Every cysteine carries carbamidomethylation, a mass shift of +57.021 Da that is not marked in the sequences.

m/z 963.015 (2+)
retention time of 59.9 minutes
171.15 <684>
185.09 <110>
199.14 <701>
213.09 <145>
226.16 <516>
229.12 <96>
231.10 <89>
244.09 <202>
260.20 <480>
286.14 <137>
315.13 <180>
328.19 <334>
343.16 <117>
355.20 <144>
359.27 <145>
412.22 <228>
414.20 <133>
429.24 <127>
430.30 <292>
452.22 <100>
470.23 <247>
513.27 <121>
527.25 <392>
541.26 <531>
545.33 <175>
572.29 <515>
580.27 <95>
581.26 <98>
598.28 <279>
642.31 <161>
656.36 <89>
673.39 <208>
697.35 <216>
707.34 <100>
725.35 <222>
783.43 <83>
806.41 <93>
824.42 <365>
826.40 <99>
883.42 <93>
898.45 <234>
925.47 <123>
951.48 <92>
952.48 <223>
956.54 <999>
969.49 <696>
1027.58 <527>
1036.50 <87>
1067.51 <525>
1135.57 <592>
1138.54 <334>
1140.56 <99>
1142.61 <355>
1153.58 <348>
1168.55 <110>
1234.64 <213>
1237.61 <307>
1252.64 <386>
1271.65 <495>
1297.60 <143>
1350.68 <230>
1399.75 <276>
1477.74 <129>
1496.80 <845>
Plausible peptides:
1. VVETPKEDAPSVQDAVLK, probability 0.99
PTMs: none; Calculated monoisotopic mass: 1924.0153 Da; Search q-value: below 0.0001; Neutral mass: 1924.015 Da
Fragment assignments: {"171.15": "a(2)", "185.09": "int. PS", "199.14": "b(2)", "213.09": "int. ET-H2O", "226.16": "int. PK", "229.12": "int. VE", "231.10": "int. ET", "244.09": "int. QD", "260.20": "y(2)", "286.14": "int. DAV", "315.13": "int. QDA", "328.19": "b(3)", "343.16": "int. VQD", "355.20": "int. PKE", "359.27": "y(3)", "412.22": "int. PSVQ", "414.20": "int. VQDA", "429.24": "b(4)", "430.30": "y(4)", "470.23": "int. PKED", "527.25": "int. PSVQD", "541.26": "int. PKEDA", "545.33": "y(5)", "598.28": "int. PSVQDA", "656.36": "y(6)-NH3", "673.39": "y(6)", "783.43": "b(7)", "824.42": "b(16)-H2O^2+", "898.45": "b(8)", "951.48": "b(9)-H2O", "956.54": "y(9)", "969.49": "b(9)", "1027.58": "y(10)", "1135.57": "b(11)-H2O", "1142.61": "y(11)", "1153.58": "b(11)", "1234.64": "b(12)-H2O", "1252.64": "b(12)", "1271.65": "y(12)", "1399.75": "y(13)", "1496.80": "y(14)"}

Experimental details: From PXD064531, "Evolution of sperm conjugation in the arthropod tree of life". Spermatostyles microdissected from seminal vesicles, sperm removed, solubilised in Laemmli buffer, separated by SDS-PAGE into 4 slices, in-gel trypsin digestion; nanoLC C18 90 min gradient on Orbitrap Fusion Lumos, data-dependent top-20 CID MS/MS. Experimental condition: organism: Cuerna striata; material: spermatostyles (pooled from several males); extract: SDS-PAGE gel slice, in-gel tryptic digest; fraction: gel slice 2. Digest: trypsin. The measurements were made on Orbitrap Fusion Lumos.